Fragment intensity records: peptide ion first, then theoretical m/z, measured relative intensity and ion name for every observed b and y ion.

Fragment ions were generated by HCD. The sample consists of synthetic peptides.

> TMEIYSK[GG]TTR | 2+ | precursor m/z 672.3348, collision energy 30
1111.574 59 y_8+
982.532 44 y_7+
869.448 100 y_6+
706.384 44 y_5+
638.285 1 b_5+
621.811 3 y_9++
619.352 10 y_4+
556.291 3 y_8++
491.769 3 y_7++
475.222 9 b_4+
435.227 7 y_6++
377.214 7 y_3+
362.138 56 b_3+
353.696 1 y_5++
276.167 4 y_2+
233.095 35 b_2+
175.119 7 y_1+

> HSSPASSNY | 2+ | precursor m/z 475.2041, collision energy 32
768.327 15 b_8+
654.284 17 b_7+
567.252 30 b_6+
480.220 100 b_5+
312.130 57 b_3+
296.124 15 y_2+
284.130 9 b_6++
225.098 64 b_2+
205.095 13 b_4++
182.081 56 y_1+

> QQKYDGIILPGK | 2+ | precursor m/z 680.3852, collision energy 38
975.551 2 y_9+
946.499 2 b_8+
833.415 2 b_7+
812.488 1 y_8+
720.331 1 b_6+
697.461 1 y_7+
548.283 1 b_4+
414.271 11 y_4+
385.219 2 b_3+
301.187 100 y_3+
257.124 3 b_2+
204.134 36 y_2+
147.113 20 y_1+

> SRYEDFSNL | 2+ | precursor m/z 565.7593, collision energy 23
999.417 100 b_8+
885.374 99 b_7+
798.342 78 b_6+
651.273 49 b_5+
536.246 11 b_4+
500.212 14 b_8++
443.190 22 b_7++
407.204 3 b_3+
399.674 24 b_6++
333.177 16 y_3+
246.145 43 y_2+
244.140 5 b_2+
132.102 31 y_1+

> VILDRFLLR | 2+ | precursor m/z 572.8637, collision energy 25
970.608 23 b_8+
857.524 4 b_7+
704.457 1 y_5+
597.372 4 b_5+
548.355 6 y_4+
523.329 2 y_8++
485.808 2 b_8++
466.787 2 y_7++
410.245 2 y_6++
352.732 100 y_5++
326.244 2 b_3+
288.203 4 y_2+
213.160 16 b_2+
175.119 37 y_1+

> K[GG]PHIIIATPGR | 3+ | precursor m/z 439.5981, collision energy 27
988.594 2 b_8+
977.589 1 y_9+
887.546 10 b_7+
840.530 3 y_8+
816.509 10 b_6+
727.446 20 y_7+
703.425 47 b_5+
614.362 77 y_6+
590.341 53 b_4+
537.825 4 y_10++
501.278 100 y_5+
494.801 2 b_8++
489.298 11 y_9++
477.257 33 b_3+
444.277 9 b_7++
430.241 45 y_4+
408.758 11 b_6++
364.227 9 y_7++
352.216 30 b_5++
340.198 7 b_2+
329.193 72 y_3+
307.685 2 y_6++
295.674 13 b_4++
239.132 2 b_3++
232.140 3 y_2+
215.624 5 y_4++
175.119 7 y_1+
165.100 14 y_3++